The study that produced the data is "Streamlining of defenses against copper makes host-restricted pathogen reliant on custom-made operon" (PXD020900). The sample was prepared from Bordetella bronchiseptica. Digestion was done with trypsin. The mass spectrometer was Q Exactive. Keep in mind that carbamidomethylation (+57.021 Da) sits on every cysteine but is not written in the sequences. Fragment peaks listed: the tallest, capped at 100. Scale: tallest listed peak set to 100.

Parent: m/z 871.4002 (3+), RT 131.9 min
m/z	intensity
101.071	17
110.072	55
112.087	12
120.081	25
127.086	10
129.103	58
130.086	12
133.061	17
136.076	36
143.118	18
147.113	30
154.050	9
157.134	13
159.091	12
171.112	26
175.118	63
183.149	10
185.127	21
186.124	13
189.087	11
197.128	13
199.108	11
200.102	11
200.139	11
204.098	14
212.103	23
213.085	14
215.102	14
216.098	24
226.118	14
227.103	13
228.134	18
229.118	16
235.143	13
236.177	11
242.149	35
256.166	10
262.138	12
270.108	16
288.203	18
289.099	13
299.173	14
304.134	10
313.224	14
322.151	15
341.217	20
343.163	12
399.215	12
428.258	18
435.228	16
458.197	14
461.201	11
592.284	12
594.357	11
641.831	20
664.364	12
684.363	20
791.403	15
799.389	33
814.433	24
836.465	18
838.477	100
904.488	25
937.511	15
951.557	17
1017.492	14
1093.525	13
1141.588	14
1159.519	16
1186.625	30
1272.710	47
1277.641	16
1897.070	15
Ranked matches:
1) RGEDIIDM(+15.99)SMGNPDGATPQHIVDK, 0.45
2) RGEDIIDMSM(+15.99)GNPDGATPQHIVDK, 0.40
From protein: Aminotransferase (L490_1717, A0ABR4RD63)
Species: Bordetella bronchiseptica
Measured neutral mass: 2611.179 Da
Peak assignments, assuming the first: y1-H2O 129.103, Imm-H 110.072, b7 799.389, y1 147.113, b6 684.363, y7 836.465, Imm-Q 101.071, y12 1277.641, y8 937.511, b4 458.197, Imm-R-NH3 112.087, y2 262.138, y1-NH3 130.086